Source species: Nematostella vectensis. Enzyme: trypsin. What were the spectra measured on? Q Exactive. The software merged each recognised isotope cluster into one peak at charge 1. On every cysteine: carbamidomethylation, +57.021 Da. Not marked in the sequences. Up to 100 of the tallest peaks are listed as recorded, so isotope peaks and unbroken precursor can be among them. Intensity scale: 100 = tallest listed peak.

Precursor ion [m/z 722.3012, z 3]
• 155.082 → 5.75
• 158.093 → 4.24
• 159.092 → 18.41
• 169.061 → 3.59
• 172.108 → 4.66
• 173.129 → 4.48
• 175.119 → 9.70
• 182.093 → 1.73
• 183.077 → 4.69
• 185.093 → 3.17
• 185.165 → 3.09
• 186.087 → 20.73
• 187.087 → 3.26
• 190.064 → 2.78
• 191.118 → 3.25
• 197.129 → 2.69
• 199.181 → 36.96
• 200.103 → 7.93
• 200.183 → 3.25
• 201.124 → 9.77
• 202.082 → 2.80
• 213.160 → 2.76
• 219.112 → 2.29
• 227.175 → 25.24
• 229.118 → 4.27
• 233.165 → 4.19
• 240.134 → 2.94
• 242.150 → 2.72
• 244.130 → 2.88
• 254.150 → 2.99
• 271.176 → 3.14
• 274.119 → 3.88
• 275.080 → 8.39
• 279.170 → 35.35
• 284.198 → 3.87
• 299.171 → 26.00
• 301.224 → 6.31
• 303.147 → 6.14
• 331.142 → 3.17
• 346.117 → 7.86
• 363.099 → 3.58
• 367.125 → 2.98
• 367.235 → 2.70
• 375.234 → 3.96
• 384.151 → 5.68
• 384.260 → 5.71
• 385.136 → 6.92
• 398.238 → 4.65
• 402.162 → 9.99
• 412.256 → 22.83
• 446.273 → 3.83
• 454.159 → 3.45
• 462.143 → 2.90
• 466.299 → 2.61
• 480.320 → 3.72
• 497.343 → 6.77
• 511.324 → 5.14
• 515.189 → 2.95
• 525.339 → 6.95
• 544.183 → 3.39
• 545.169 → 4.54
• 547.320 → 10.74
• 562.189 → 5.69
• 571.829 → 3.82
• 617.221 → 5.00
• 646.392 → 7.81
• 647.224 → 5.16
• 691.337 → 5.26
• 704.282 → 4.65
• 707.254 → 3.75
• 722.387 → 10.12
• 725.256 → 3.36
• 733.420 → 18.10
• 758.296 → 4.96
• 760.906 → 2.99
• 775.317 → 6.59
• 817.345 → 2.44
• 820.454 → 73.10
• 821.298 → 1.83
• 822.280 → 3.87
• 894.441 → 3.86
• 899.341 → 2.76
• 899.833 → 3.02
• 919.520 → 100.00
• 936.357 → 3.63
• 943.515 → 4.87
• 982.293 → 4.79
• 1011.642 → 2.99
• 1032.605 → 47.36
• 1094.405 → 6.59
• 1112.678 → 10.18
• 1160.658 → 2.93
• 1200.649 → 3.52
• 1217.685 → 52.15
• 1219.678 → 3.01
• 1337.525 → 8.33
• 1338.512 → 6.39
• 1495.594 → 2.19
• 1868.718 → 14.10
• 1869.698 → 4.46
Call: QASDCYNCLKDWCNAFL - 90%
Molecular formula: C92H133N25O30S3 | Monoisotopic mass: 2163.8812 Da | Share of listed intensity explained: 17% | Cleavages seen: 5 of 16 | Protein match: Barrier-to-autointegration factor-like protein (NEMVEDRAFT_v1g167466, A7S7R7) | Residues: 74-90
Ions assigned: {"159.092": "immonium W", "172.108": "a(2)", "182.093": "b(2)-H2O", "183.077": "b(2)-NH3", "200.103": "b(2)", "279.170": "y(2)", "384.151": "b(4)-H2O", "385.136": "b(4)-NH3", "402.162": "b(4)", "544.183": "b(5)-H2O", "545.169": "b(5)-NH3", "562.189": "b(5)", "725.256": "b(6)", "822.280": "b(7)-NH3", "899.341": "b(14)-H2O^2", "1094.405": "b(9)-H2O", "1337.525": "b(11)-H2O", "1868.718": "b(15)-H2O", "1869.698": "b(15)-NH3"}